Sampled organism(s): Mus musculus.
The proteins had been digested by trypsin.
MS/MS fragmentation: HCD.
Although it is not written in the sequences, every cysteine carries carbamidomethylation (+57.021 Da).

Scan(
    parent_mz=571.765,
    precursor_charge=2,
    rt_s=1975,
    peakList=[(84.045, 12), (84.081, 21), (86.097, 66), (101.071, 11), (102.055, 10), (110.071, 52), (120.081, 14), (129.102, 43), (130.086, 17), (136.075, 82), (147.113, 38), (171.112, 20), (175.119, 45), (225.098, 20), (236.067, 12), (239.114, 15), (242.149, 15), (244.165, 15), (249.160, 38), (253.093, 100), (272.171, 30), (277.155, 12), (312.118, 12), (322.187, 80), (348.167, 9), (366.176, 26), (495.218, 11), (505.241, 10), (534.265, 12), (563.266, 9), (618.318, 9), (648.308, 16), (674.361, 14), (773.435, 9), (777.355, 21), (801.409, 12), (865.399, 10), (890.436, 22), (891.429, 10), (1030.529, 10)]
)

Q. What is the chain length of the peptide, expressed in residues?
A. The peptide has 9 residues.

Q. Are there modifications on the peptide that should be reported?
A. Modifications to report: none.

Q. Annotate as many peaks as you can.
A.
m/z 175.119: y1
m/z 322.187: y2
m/z 534.265: y4
m/z 648.308: y5
m/z 777.355: y6
m/z 890.436: y7
m/z 253.093: b2
m/z 366.176: b3
m/z 495.218: b4
m/z 505.241: y8-H2O++
m/z 348.167: b3-H2O
m/z 225.098: a2
m/z 84.045: imm(E-H2O)
m/z 86.097: imm(L/I)
m/z 102.055: imm(E)
m/z 110.071: imm(H)
m/z 120.081: imm(F)

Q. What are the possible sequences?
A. DHLENPDFR - 99%

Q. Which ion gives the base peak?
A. m/z 253.093 = b2; the first 2 residues (DH), charge 1+.

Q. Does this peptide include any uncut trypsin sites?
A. Zero.

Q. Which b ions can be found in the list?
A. b2, b3 and b4.